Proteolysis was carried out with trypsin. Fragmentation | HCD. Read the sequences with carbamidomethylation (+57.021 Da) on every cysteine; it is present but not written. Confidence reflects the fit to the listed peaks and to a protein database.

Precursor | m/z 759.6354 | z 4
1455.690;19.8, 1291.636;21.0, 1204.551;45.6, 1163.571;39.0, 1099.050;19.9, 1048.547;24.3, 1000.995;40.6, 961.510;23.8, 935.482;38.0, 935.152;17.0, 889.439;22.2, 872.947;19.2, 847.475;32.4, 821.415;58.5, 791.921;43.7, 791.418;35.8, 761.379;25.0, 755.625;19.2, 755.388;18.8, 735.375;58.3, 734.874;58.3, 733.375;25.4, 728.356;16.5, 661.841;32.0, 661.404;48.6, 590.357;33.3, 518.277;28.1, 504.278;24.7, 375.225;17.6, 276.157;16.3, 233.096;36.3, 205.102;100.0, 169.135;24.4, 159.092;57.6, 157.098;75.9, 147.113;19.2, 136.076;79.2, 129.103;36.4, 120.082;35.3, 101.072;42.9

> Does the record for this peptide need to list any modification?
No.

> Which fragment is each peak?
- 147.113: y1
- 276.157: y2
- 375.225: y3
- 590.357: y5
- 847.475: y7
- 961.510: y8
- 1048.547: y9
- 1163.571: y10
- 1291.636: y11
- 1000.995: y17(2+)
- 1099.050: y19(2+)
- 821.415: y21(3+)
- 935.152: y24(3+)
- 233.096: b2
- 518.277: b9(2+)
- 734.874: b13(2+)
- 791.418: b14(2+)
- 872.947: b15(2+)
- 129.103: y1-H2O
- 205.102: a2
- 755.388: p-NH3(4+)
- 101.072: immonium Q
- 120.082: immonium F
- 136.076: immonium Y
- 159.092: immonium W
- 735.375: b13(2+)+i
- 791.921: b14(2+)+i
- 935.482: y24(3+)+i

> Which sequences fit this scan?
- TMQNVKHPVTGQFLYQDSNWASKVEK - 99%

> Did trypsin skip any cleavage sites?
Cleavage did not occur after K6 and K23; the total is 2.